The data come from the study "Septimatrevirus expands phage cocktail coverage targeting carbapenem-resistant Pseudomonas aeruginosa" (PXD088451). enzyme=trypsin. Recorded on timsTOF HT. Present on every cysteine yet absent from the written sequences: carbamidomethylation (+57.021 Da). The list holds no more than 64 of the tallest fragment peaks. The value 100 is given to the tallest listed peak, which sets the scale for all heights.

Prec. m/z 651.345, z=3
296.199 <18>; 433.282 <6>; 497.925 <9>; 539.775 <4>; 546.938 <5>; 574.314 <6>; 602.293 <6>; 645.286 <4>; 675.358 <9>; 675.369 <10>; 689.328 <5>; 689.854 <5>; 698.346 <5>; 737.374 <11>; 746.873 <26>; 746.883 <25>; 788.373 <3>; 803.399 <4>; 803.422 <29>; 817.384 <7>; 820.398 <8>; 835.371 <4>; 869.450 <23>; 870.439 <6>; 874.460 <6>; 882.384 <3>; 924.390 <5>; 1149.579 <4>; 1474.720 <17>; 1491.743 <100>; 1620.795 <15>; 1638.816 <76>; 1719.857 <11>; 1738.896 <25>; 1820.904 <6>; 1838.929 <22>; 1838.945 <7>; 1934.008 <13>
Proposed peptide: LTVFPDKNYAQTEQAVK (almost certain, 99%)
Elemental formula: C88H138N22O28 | Calculated monoisotopic mass: 1951.0051 Da | Explained intensity: 68% | Order not fixed by the main ion series: P5-Y9, E13-K17
Peak labels:
296.199 <18> <b3-H2O>; 433.282 <6> <unassigned>; 497.925 <9> <unassigned>; 539.775 <4> <b9^2>; 546.938 <5> <y14^3>; 574.314 <6> <y5>; 602.293 <6> <unassigned>; 645.286 <4> <unassigned>; 675.358 <9> <unassigned>; 675.369 <10> <y6>; 689.328 <5> <y12-NH3^2>; 689.854 <5> <b12^2>; 698.346 <5> <unassigned>; 737.374 <11> <y13-H2O^2>; 746.873 <26> <unassigned>; 746.883 <25> <unassigned>; 788.373 <3> <unassigned>; 803.399 <4> <unassigned>; 803.422 <29> <y7>; 817.384 <7> <unassigned>; 820.398 <8> <unassigned>; 835.371 <4> <unassigned>; 869.450 <23> <y15^2>; 870.439 <6> <unassigned>; 874.460 <6> <y8>; 882.384 <3> <unassigned>; 924.390 <5> <unassigned>; 1149.579 <4> <b10>; 1474.720 <17> <y13-NH3>; 1491.743 <100> <y13>; 1620.795 <15> <y14-H2O>; 1638.816 <76> <y14>; 1719.857 <11> <y15-H2O>; 1738.896 <25> <unassigned>; 1820.904 <6> <y16-H2O>; 1838.929 <22> <y16>; 1838.945 <7> <unassigned>; 1934.008 <13> <unassigned>